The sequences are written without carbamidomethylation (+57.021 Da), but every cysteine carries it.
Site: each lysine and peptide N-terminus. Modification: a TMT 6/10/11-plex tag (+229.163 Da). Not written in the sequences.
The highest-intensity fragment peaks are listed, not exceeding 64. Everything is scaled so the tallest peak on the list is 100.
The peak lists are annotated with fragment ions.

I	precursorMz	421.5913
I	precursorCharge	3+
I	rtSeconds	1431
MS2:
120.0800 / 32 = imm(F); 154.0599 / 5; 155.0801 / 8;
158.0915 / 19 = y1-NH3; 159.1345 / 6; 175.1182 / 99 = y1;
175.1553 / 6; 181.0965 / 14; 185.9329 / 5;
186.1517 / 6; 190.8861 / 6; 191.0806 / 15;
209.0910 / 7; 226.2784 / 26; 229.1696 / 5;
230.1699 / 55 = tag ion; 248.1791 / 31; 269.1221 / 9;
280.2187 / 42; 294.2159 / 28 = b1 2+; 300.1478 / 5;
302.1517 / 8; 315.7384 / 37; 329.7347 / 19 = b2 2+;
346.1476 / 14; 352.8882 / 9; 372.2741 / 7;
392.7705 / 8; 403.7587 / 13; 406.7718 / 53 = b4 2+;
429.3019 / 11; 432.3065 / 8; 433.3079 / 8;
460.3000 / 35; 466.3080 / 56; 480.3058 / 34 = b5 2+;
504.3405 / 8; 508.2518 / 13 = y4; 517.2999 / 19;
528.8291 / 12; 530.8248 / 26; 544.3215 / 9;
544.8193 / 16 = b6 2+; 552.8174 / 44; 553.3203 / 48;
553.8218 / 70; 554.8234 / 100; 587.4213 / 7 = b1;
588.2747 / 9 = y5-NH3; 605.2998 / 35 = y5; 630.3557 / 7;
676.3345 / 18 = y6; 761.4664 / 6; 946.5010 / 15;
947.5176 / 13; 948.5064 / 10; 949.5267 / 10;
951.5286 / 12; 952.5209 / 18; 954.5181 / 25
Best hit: KAPGFER
Assignment confidence: 99%
Precursor mass error: -2.2 ppm
Bond coverage: 6 of 6
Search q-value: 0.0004
Order taken from the database: none

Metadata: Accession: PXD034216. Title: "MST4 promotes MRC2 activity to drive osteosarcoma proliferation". The analysed material came from Homo sapiens. Sample details: strain: SaOS-2; material: osteosarcoma cells; tmt mix: MST4 overexpression and empty vector control, three replicates each. The protease used was trypsin. Fragment spectra were generated by HCD and measured on Orbitrap Fusion.